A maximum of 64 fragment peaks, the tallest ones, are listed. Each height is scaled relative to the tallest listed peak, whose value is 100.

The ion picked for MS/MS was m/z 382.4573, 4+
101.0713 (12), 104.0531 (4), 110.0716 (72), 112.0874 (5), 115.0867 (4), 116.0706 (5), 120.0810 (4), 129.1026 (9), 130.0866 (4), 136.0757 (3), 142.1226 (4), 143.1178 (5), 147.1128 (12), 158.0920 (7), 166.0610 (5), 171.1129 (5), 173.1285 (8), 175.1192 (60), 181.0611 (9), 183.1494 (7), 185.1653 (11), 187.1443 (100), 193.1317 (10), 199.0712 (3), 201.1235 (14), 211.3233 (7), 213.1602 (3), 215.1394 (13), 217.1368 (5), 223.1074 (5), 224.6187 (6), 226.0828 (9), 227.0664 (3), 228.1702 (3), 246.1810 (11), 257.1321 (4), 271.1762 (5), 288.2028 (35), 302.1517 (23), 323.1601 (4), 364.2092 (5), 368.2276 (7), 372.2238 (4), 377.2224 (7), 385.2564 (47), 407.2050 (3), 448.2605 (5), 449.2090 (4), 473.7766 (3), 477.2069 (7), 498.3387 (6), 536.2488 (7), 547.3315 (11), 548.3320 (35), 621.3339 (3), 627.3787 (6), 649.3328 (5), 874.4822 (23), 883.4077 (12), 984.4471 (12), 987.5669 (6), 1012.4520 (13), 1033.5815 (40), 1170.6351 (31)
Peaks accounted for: {"101.0713": "a1", "110.0716": "H immonium", "112.0874": "R-NH3 immonium", "136.0757": "Y immonium", "158.0920": "y1-NH3", "175.1192": "y1", "193.1317": "y3²⁺", "226.0828": "b2-H2O", "227.0664": "b2-NH3", "271.1762": "y2-NH3", "288.2028": "y2", "368.2276": "y3-NH3", "385.2564": "y3", "407.2050": "internal-SYR", "473.7766": "y7²⁺", "477.2069": "b4-NH3", "498.3387": "y4", "536.2488": "internal-SYRE", "627.3787": "y5", "883.4077": "b7-NH3", "1012.4520": "b8-NH3", "1033.5815": "y8", "1170.6351": "y9"}
Matches:
- QDIHSYRELPIR 99%
PTMs: none
Taxon: Bacillus subtilis
Precursor neutral mass: 1525.800 Da
Residues whose order the peaks leave open: Q1-I3, Y6-R7

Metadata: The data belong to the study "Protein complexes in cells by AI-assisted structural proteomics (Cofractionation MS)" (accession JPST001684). Species sampled: Bacillus subtilis subsp. subtilis str. 168. Recorded for this sample: strain: 168. Digestion protease: trypsin. Note that the instrument was Q Exactive.